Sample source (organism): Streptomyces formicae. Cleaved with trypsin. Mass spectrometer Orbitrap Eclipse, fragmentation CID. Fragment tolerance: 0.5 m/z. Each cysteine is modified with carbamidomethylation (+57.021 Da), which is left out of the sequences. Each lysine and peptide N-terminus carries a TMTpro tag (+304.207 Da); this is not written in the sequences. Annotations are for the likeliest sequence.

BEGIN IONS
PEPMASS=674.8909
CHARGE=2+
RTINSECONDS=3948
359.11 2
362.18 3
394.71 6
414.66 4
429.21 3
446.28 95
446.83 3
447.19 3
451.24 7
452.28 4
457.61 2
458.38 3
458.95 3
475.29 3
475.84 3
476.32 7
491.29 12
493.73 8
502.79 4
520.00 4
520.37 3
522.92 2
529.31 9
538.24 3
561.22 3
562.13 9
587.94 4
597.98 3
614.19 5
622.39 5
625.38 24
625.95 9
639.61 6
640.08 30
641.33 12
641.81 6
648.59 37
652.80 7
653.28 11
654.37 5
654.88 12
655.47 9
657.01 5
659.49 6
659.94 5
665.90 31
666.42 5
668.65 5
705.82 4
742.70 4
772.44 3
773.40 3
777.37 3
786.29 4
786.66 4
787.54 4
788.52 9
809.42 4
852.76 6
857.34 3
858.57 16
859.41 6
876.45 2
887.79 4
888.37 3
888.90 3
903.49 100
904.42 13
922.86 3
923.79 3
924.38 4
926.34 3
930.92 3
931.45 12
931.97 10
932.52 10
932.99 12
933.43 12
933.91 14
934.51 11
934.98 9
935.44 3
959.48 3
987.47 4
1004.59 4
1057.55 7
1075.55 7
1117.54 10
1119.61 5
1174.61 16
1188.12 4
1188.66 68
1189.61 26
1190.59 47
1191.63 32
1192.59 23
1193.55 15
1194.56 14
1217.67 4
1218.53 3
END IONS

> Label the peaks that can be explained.
446.28 is y4+, 561.22 is y5+ +D, 858.57 is y8+ +ALL, 362.18 is b1+ +G, 491.29 is b2+ +E, 788.52 is b5+ +ALL, 903.49 is b6+ +D, 1004.59 is b7+ +T, 1075.55 is b8+ +A, 1174.61 is b9+ +V, 429.21 is y4-NH3+, 1057.55 is b8-H2O+, 665.90 is precursor-H2O++, 859.41 is y8+ M+1, 904.42 is b6+ M+1

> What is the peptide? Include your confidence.
1) GEALLDTAVR 99%